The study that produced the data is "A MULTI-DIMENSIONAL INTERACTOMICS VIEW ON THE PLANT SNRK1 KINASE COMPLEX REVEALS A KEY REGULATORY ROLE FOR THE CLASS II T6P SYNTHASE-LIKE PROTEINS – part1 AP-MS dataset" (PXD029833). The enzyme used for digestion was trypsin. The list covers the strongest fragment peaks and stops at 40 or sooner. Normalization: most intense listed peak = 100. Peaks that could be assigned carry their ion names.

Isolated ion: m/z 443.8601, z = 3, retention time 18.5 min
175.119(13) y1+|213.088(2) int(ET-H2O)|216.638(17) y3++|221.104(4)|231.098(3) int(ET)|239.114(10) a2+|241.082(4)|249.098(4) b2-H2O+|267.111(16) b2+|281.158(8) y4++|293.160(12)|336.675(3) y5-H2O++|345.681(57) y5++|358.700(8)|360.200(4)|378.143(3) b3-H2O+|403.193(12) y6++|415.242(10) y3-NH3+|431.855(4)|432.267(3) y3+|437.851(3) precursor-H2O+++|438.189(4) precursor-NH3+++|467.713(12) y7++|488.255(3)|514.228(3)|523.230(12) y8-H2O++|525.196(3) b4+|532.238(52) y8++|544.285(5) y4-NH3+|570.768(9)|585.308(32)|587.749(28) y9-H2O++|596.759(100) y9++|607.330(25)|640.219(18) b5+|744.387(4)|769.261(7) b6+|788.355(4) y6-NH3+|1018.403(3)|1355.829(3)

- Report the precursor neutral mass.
  1328.558 Da, which is the difference m/z − 1.00728 multiplied by 3.

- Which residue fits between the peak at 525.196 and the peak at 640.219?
  They sit 115.023 apart, and that matches aspartate (D) (residue mass 115.027).

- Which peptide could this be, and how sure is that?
  HEEEDEETRR - very strong

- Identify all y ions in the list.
  y1, y3, y4, y5, y6, y7, y8 and y9.

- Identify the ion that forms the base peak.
  m/z 596.759 is assigned as y9++, that is, the last 9 residues (EEEDEETRR), charge 2+.

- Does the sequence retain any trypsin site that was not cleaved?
  1, after R9.

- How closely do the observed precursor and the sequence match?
  The computed m/z is 443.8604; the error is therefore -0.6 ppm.